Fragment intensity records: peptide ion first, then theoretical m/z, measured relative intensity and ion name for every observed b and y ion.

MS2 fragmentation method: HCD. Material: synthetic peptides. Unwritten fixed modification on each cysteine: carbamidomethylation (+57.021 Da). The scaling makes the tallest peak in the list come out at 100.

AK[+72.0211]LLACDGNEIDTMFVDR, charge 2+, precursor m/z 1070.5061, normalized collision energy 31
175.119=77 = y1,272.160=100 = b2,290.146=11 = y2,385.245=71 = b3,389.214=27 = y3,498.329=11 = b4,536.283=19 = y4,563.266=6 = y9^2,
569.366=10 = b5,667.323=5 = y5,686.824=57 = b12^2,768.371=17 = y6,821.845=21 = y14^2,876.403=3 = b15^2,883.398=12 = y7,901.445=3 = b8,
934.930=10 = y16^2,996.482=32 = y8,1034.988=9 = y17^2,1125.525=3 = y9,1239.567=3 = y10,1296.589=13 = y11,1411.616=16 = y12,1604.729=2 = b14

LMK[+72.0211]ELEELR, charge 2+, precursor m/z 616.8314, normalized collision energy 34
175.119=17 = y1,245.132=6 = b2,288.203=22 = y2,330.190=1 = y5^2,344.191=1 = b5^2,417.246=11 = y3,445.248=13 = b3,494.769=12 = y7^2,
546.288=20 = y4,560.289=6 = y8^2,574.291=4 = b4,659.372=41 = y5,788.415=76 = y6,988.531=100 = y7,1119.571=18 = y8

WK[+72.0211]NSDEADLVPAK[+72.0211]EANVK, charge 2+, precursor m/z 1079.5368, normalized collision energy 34
147.113=5 = y1,246.181=3 = y2,360.224=10 = y3,387.203=21 = b2,431.261=19 = y4,501.246=8 = b3,560.304=10 = y5,760.420=10 = y6,
831.457=5 = y7,928.510=100 = y8,1027.578=17 = y9,1140.662=5 = y10,1255.689=6 = y11,1326.726=6 = y12,1455.769=3 = y13,1657.828=4 = y15,
1771.871=4 = y16